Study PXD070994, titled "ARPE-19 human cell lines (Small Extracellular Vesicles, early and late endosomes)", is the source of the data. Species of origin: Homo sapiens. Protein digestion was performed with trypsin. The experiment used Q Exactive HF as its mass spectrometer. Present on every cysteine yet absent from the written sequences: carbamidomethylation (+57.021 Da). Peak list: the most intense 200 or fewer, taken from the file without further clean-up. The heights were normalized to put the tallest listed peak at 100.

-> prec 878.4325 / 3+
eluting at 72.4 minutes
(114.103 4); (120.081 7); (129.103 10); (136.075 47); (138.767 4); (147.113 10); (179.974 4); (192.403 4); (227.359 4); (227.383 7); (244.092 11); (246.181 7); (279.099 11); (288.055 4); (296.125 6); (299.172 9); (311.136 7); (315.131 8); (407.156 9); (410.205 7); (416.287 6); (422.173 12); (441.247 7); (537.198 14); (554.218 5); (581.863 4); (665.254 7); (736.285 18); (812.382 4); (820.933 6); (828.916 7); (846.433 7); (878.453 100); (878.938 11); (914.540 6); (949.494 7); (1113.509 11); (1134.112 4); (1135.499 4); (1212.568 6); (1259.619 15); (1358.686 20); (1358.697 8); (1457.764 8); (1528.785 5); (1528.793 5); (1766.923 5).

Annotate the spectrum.
120.081 -> imm F, 129.103 -> y1-18, 136.075 -> imm Y, 147.113 -> y1, 244.092 -> internal DQ, 246.181 -> y2, 279.099 -> internal YD, 299.172 -> internal QAV, 311.136 -> internal FY, 315.131 -> internal DQA, 407.156 -> internal YDQ, 416.287 -> y4, 422.173 -> b3, 441.247 -> internal QALQ, 537.198 -> b4, 665.254 -> b5, 736.285 -> b6, 914.540 -> y9, 949.494 -> y18^2+, 1259.619 -> y12, 1358.686 -> y13, 1457.764 -> y14, 1528.793 -> y15

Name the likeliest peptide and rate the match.
(pyro)-QFYDQALQQAVVDDDANNAKAVVK
Match confidence: confident
Also possible: none

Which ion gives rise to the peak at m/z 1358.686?
m/z 1358.686 is identified as y13, representing the last 13 residues (VDDDANNAKAVVK), charge 1+.

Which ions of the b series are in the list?
b3, b4, b5 and b6.

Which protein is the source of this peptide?
CD81 antigen (CD81, P60033), residues 125 to 148.